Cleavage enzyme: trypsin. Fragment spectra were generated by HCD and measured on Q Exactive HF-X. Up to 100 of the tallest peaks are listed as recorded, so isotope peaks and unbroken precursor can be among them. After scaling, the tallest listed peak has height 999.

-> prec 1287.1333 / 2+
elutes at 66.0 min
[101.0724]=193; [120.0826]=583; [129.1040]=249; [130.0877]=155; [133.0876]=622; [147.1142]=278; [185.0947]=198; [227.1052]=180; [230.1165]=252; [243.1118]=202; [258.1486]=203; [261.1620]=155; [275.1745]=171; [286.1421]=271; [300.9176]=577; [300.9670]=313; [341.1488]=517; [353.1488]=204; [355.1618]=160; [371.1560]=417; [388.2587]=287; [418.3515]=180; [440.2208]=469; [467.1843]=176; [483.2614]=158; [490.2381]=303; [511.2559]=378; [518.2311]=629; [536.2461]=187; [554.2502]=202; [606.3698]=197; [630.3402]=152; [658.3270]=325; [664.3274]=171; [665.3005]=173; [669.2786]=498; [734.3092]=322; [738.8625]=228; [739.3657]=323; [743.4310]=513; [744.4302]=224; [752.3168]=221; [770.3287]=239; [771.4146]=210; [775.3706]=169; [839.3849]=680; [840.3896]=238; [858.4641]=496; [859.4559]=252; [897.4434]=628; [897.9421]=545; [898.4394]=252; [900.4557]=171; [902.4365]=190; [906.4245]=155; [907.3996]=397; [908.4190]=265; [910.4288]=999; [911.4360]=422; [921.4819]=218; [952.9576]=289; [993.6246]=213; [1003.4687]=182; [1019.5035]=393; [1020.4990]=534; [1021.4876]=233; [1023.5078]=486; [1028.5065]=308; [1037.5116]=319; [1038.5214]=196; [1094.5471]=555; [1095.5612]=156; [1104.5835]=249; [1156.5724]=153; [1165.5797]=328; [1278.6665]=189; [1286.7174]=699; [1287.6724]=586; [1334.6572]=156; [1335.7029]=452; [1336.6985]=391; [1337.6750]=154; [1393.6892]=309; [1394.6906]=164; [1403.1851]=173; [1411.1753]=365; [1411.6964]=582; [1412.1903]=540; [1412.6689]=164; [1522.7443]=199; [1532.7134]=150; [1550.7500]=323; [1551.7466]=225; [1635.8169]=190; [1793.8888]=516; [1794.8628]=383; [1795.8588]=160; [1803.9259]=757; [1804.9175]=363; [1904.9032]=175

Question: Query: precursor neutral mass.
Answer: The m/z less the proton mass (1.00728), all multiplied by 2, is 2572.252 Da.

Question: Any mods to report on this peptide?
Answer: None to report.

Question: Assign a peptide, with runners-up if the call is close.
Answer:
#1 TTTSYDTPALEDLAAIAGLDDYEK (99%)

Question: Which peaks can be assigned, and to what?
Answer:
147.1142: y_1
839.3849: y_7
910.4288: y_8
1023.5078: y_9
1094.5471: y_10
1165.5797: y_11
1278.6665: y_12
1393.6892: y_13
1522.7443: y_14
1635.8169: y_15
1803.9259: y_17
554.2502: b_5
669.2786: b_6
770.3287: b_7
1550.7500: b_15
129.1040: y_1-H2O
130.0877: y_1-NH3
258.1486: y_2-H2O
185.0947: b_2-H2O
286.1421: b_3-H2O
536.2461: b_5-H2O
752.3168: b_7-H2O
1532.7134: b_15-H2O
467.1843: TSYD internal
840.3896: y_7 13C
911.4360: y_8 13C
1394.6906: y_13 13C
1551.7466: b_15 13C
1804.9175: y_17 13C

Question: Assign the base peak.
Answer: What appears at m/z 910.4288 is y_8, namely the last 8 residues (AGLDDYEK), charge 1+.